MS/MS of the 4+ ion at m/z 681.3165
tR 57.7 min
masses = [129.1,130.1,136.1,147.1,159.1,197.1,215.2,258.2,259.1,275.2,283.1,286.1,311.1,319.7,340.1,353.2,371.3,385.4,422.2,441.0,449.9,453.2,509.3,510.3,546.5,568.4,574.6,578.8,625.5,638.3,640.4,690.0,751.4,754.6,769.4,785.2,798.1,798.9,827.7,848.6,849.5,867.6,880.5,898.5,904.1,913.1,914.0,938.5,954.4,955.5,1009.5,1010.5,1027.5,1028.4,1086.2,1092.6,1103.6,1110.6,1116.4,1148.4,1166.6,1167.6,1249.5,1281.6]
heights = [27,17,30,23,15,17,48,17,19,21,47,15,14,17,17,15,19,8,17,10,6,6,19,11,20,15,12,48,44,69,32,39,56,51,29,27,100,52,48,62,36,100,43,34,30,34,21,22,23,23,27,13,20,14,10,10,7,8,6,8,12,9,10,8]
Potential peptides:
- ELQRELEETSEETGHWQSMFQK - very high, 99%
Calculated mass: 2721.2341 Da
Bonds covered: 16 of 21
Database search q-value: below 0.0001
Observed mass: 2721.237 Da
Assigned peaks: 129.1 = y1-18; 147.1 = y1; 159.1 = immonium W; 215.2 = a2; 258.2 = y2-17; 275.2 = y2; 353.2 = b3-18; 371.3 = b3; 422.2 = y3; 449.9 = b7^2+; 509.3 = b4-18; 546.5 = y8^2+; 625.5 = y10^2+; 638.3 = b5-18; 640.4 = y5; 690.0 = y11^2+; 751.4 = b6-18 or y6-17; 754.6 = y12^2+; 769.4 = b6; 798.1 = y13^2+; 827.7 = y20^3+; 848.6 = y14^2+; 880.5 = b7-18; 898.5 = b7; 904.1 = y15-18^2+; 913.1 = y15^2+; 954.4 = y7; 1009.5 = b8-18; 1010.5 = b8-18 isotope; 1027.5 = b8; 1028.4 = b8 isotope; 1110.6 = b9-18; 1148.4 = y9; 1249.5 = y10

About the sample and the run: The origin of the sample is Mus musculus. Conditions of this sample: strain: TX1072 female embryonic stem cell line or derived clone; material: embryonic stem cell nuclear extract; extract: anti-FLAG immunoprecipitation, on-bead digest. Protein cleavage by trypsin. For these measurements the instrument was Orbitrap Fusion and fragmentation was done by HCD. MS2 resolution: low (0.5 m/z tolerance).